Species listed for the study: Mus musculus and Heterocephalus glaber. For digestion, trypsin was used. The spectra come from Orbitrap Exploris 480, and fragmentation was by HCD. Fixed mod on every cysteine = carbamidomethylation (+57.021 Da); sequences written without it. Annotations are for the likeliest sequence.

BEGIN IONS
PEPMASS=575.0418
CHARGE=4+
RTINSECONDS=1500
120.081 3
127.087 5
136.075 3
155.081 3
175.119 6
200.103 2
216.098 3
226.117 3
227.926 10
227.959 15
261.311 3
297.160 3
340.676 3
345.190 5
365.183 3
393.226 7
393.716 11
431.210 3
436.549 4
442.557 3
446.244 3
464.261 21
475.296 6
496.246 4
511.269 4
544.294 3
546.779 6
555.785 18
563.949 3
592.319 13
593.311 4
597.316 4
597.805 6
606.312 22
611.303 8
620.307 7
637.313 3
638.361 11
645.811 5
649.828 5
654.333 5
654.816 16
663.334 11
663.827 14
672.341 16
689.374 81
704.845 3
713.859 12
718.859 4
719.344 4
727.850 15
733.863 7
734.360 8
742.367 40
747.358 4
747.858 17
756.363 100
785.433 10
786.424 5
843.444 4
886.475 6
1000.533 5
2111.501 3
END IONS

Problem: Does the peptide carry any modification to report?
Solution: No.

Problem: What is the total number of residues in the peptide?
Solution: The peptide is 21 residues long.

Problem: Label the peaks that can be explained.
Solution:
175.119 y1
393.226 y3
464.261 y4
592.319 y5
689.374 y6
345.190 y6²⁺
786.424 y7
393.716 y7²⁺
843.444 y8
555.785 b10²⁺
620.307 b11²⁺
663.827 b12²⁺
727.850 b13²⁺
756.363 b14²⁺
672.341 y6-NH3
546.779 b10-H2O²⁺
611.303 b11-H2O²⁺
654.816 b12-H2O²⁺
719.344 b13-NH3²⁺
747.358 b14-H2O²⁺
747.858 b14-NH3²⁺
127.087 int. PG-CO
155.081 int. PG
200.103 int. QA
216.098 int. SQ
226.117 int. PQ
120.081 imm F

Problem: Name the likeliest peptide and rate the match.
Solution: EALSRRPGQDESQGPPQAFAR (99%)

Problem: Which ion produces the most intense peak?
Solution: The signal at m/z 756.363 corresponds to b14²⁺, namely the first 14 residues (EALSRRPGQDESQG), charge 2+.